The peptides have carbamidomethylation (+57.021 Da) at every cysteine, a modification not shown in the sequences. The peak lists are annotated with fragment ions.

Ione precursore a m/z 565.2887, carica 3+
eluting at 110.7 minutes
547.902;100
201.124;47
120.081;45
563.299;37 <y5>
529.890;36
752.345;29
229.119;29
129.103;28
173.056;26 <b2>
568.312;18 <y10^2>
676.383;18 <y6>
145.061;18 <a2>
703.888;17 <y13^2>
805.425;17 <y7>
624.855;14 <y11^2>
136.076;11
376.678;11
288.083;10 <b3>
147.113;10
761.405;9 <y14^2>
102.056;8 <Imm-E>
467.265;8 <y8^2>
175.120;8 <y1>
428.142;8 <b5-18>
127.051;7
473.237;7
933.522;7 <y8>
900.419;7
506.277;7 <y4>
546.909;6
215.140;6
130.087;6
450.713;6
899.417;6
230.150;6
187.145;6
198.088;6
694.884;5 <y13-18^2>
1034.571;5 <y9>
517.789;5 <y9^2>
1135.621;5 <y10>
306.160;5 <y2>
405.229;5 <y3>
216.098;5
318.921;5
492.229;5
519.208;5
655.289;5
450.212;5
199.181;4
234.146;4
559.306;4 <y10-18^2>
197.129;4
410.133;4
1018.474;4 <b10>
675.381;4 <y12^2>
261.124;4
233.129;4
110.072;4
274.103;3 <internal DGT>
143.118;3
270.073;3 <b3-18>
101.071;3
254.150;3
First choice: DGDGTITTKELGTVMR - confident
Precursor mass error: +5.3 ppm | Matched intensity: 37% | Observed mass: 1692.844 Da

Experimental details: The sample comes from Homo sapiens. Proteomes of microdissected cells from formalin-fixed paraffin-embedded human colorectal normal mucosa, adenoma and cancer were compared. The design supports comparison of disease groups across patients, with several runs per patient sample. Experimental condition: material: colorectal tissue, microdissected cells (FFPE); clinical group: cancer. The proteins were cleaved with trypsin. The experiment used HCD for fragmentation.